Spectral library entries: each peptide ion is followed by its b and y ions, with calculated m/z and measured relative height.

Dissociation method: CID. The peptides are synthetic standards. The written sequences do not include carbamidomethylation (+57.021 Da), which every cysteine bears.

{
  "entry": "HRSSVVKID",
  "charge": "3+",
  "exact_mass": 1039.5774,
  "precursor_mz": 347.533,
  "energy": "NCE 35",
  "msms": {"134.0448": [255, "y_1"], "147.5873": [96, "b_2++"], "191.1033": [53, "b_3++"], "234.6193": [85, "b_4++"], "237.6497": [32, "y_4++"], "247.1288": [170, "y_2"], "284.1535": [170, "b_5++"], "287.1840": [43, "y_5++"], "294.1673": [999, "b_2"], "330.7000": [74, "y_6++"], "333.6877": [255, "b_6++"], "374.2160": [11, "y_7++"], "375.2238": [64, "y_3"], "381.1993": [21, "b_3"], "397.7352": [468, "b_7++"], "452.2665": [170, "y_8++"], "454.2773": [702, "b_8++"], "468.2314": [74, "b_4"], "474.2922": [255, "y_4"], "567.2997": [149, "b_5"], "573.3607": [32, "y_5"], "660.3926": [21, "y_6"], "666.3682": [500, "b_6"], "794.4631": [21, "b_7"]}
}

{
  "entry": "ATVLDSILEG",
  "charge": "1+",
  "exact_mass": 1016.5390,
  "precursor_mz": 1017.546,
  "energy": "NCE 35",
  "msms": {"500.2715": [50, "b_5"], "518.2820": [12, "y_5"], "587.3035": [62, "b_6"], "700.3876": [387, "b_7"], "746.3931": [37, "y_7"], "813.4716": [425, "b_8"], "845.4615": [25, "y_8"], "942.5142": [999, "b_9"]}
}

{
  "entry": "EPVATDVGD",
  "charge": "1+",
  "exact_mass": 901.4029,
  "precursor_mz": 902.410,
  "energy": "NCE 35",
  "msms": {"397.2082": [43, "b_4"], "405.1616": [11, "y_4"], "498.2558": [75, "b_5"], "506.2093": [64, "y_5"], "577.2464": [827, "y_6"], "613.2828": [118, "b_6"], "676.3148": [193, "y_7"], "712.3512": [999, "b_7"], "769.3727": [301, "b_8"], "773.3676": [32, "y_8"]}
}

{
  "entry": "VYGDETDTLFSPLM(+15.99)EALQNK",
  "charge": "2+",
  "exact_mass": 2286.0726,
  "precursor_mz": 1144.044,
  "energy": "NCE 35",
  "msms": {"389.2143": [40, "y_3"], "435.1874": [10, "b_4"], "502.2984": [50, "y_4"], "564.2300": [40, "b_5"], "573.3355": [70, "y_5"], "647.3290": [50, "y_11++"], "665.2777": [30, "b_6"], "702.3781": [70, "y_6"], "703.8710": [20, "y_12++"], "780.3046": [80, "b_7"], "811.9084": [10, "y_14++"], "849.4135": [110, "y_7"], "862.4322": [30, "y_15++"], "881.3523": [80, "b_8"], "926.9535": [40, "y_16++"], "962.4976": [70, "y_8"], "984.4670": [20, "y_17++"], "994.4364": [320, "b_9"], "1012.9777": [150, "y_18++"], "1059.5503": [879, "y_9"], "1094.5094": [60, "y_19++"], "1146.5823": [40, "y_10"], "1228.5369": [120, "b_11"], "1293.6508": [999, "y_11"], "1325.5896": [20, "b_12"], "1406.7349": [210, "y_12"], "1438.6737": [30, "b_13"], "1507.7825": [210, "y_13"], "1585.7091": [30, "b_14"], "1622.8094": [100, "y_14"], "1714.7516": [30, "b_15"], "1723.8571": [60, "y_15"], "1785.7888": [40, "b_16"], "1852.8997": [20, "y_16"], "1898.8728": [50, "b_17"]}
}

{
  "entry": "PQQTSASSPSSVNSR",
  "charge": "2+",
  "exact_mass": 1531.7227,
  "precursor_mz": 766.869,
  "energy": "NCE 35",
  "msms": {"226.1186": [90, "b_2"], "262.1510": [20, "y_2"], "354.1772": [200, "b_3"], "376.1939": [100, "y_3"], "455.2249": [100, "b_4"], "475.2623": [60, "y_4"], "542.2569": [80, "b_5"], "562.2944": [60, "y_5"], "613.2940": [90, "b_6"], "649.3264": [30, "y_6"], "654.3129": [70, "y_13++"], "700.3260": [110, "b_7"], "718.3422": [80, "y_14++"], "746.3792": [999, "y_7"], "787.3581": [80, "b_8"], "833.4112": [549, "y_8"], "884.4108": [40, "b_9"], "920.4432": [689, "y_9"], "971.4429": [20, "b_10"], "991.4803": [390, "y_10"], "1078.5123": [410, "y_11"], "1157.5433": [50, "b_12"], "1179.5601": [360, "y_12"], "1271.5862": [10, "b_13"], "1307.6187": [440, "y_13"]}
}

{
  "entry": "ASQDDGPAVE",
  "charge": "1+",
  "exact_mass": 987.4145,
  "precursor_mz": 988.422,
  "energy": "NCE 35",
  "msms": {"415.2187": [60, "y_4"], "472.2402": [90, "y_5"], "517.1889": [10, "b_5"], "574.2103": [10, "b_6"], "587.2672": [40, "y_6"], "671.2631": [10, "b_7"], "702.2941": [30, "y_7"], "742.3002": [110, "b_8"], "830.3527": [60, "y_8"], "841.3687": [999, "b_9"]}
}

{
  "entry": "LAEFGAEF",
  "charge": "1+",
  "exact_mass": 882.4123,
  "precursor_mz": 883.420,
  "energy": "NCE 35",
  "msms": {"295.1288": [10, "y_2"], "314.1711": [30, "b_3"], "423.1874": [20, "y_4"], "461.2395": [90, "b_4"], "518.2609": [90, "b_5"], "570.2559": [270, "y_5"], "589.2980": [400, "b_6"], "699.2985": [180, "y_6"], "718.3406": [999, "b_7"]}
}

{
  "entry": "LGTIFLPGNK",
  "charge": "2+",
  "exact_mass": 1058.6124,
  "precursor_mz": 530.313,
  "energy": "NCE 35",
  "msms": {"171.1128": [30, "b_2"], "261.1557": [50, "y_2"], "272.1605": [120, "b_3"], "318.1772": [30, "y_3"], "385.2445": [160, "b_4"], "394.7369": [40, "y_7++"], "415.2299": [739, "y_4"], "445.2607": [220, "y_8++"], "473.7715": [70, "y_9++"], "645.3970": [260, "b_6"], "675.3824": [999, "y_6"], "742.4498": [10, "b_7"], "788.4665": [160, "y_7"], "799.4713": [40, "b_8"], "889.5142": [60, "y_8"], "913.5142": [50, "b_9"], "946.5356": [40, "y_9"]}
}

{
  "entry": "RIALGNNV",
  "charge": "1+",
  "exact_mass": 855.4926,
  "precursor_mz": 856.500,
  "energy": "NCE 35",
  "msms": {"270.1924": [60, "b_2"], "341.2296": [110, "b_3"], "346.1721": [20, "y_3"], "403.1936": [30, "y_4"], "454.3136": [140, "b_4"], "511.3351": [230, "b_5"], "516.2776": [100, "y_5"], "587.3148": [50, "y_6"], "625.3780": [529, "b_6"], "700.3988": [170, "y_7"], "739.4210": [999, "b_7"]}
}

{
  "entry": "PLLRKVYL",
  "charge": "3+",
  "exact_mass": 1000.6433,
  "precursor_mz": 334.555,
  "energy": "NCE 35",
  "msms": {"132.1019": [190, "y_1"], "211.1441": [140, "b_2"], "261.6679": [10, "y_4++"], "295.1652": [60, "y_2"], "304.7158": [50, "b_5++"], "339.7185": [20, "y_5++"], "354.2500": [140, "b_6++"], "396.2605": [669, "y_6++"], "435.7816": [549, "b_7++"], "452.8026": [999, "y_7++"], "608.4243": [20, "b_5"], "678.4297": [20, "y_5"], "707.4927": [10, "b_6"]}
}

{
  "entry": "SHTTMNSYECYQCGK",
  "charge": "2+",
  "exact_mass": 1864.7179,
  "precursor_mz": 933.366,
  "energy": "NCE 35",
  "msms": {"326.1459": [118, "b_3"], "364.1649": [206, "y_3"], "427.1936": [118, "b_4"], "492.2235": [176, "y_4"], "554.2153": [59, "y_8++"], "558.2341": [147, "b_5"], "597.7313": [59, "y_9++"], "654.7528": [147, "y_10++"], "655.2868": [235, "y_5"], "672.2770": [206, "b_6"], "687.7581": [59, "b_11++"], "759.3090": [235, "b_7"], "770.7969": [88, "y_12++"], "815.3174": [617, "y_6"], "821.3207": [59, "y_13++"], "831.8027": [118, "b_13++"], "860.3134": [147, "b_14++"], "889.8502": [588, "y_14++"], "922.3723": [147, "b_8"], "944.3600": [470, "y_7"], "1051.4149": [411, "b_9"], "1107.4233": [441, "y_8"], "1194.4554": [588, "y_9"], "1211.4456": [264, "b_10"], "1308.4983": [999, "y_10"], "1374.5089": [264, "b_11"], "1439.5388": [411, "y_11"], "1502.5675": [294, "b_12"], "1540.5865": [793, "y_12"], "1641.6342": [940, "y_13"], "1662.5981": [176, "b_13"], "1719.6196": [59, "b_14"]}
}

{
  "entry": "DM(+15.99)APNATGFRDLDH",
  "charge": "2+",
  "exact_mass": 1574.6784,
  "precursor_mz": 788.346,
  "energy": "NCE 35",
  "msms": {"263.0696": [70, "b_2"], "271.1037": [70, "y_2"], "334.1067": [70, "b_3"], "384.1878": [116, "y_3"], "499.2147": [70, "y_4"], "573.2703": [46, "y_10++"], "616.2396": [70, "b_6"], "621.7968": [999, "y_11++"], "653.2982": [46, "b_12++"], "655.3158": [139, "y_5"], "657.3153": [534, "y_12++"], "710.8117": [70, "b_13++"], "717.2872": [93, "b_7"], "730.8330": [929, "y_13++"], "774.3087": [46, "b_8"], "802.3842": [46, "y_6"], "859.4057": [349, "y_7"], "921.3771": [23, "b_9"], "960.4534": [279, "y_8"], "1031.4905": [139, "y_9"], "1077.4781": [93, "b_10"], "1145.5334": [70, "y_10"], "1192.5051": [186, "b_11"], "1242.5862": [395, "y_11"], "1305.5892": [256, "b_12"], "1313.6233": [46, "y_12"], "1420.6162": [534, "b_13"]}
}

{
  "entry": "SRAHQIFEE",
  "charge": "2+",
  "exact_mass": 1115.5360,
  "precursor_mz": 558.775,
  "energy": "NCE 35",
  "msms": {"226.6219": [20, "b_4++"], "244.1404": [40, "b_2"], "277.1030": [330, "y_2"], "290.6512": [110, "b_5++"], "315.1775": [20, "b_3"], "347.1932": [270, "b_6++"], "420.7274": [310, "b_7++"], "424.1714": [300, "y_3"], "452.2365": [300, "b_4"], "485.2487": [999, "b_8++"], "515.2593": [40, "y_8++"], "537.2555": [170, "y_4"], "580.2950": [250, "b_5"], "665.3141": [140, "y_5"], "693.3791": [519, "b_6"], "802.3730": [10, "y_6"], "840.4475": [300, "b_7"], "873.4101": [50, "y_7"], "969.4901": [40, "b_8"]}
}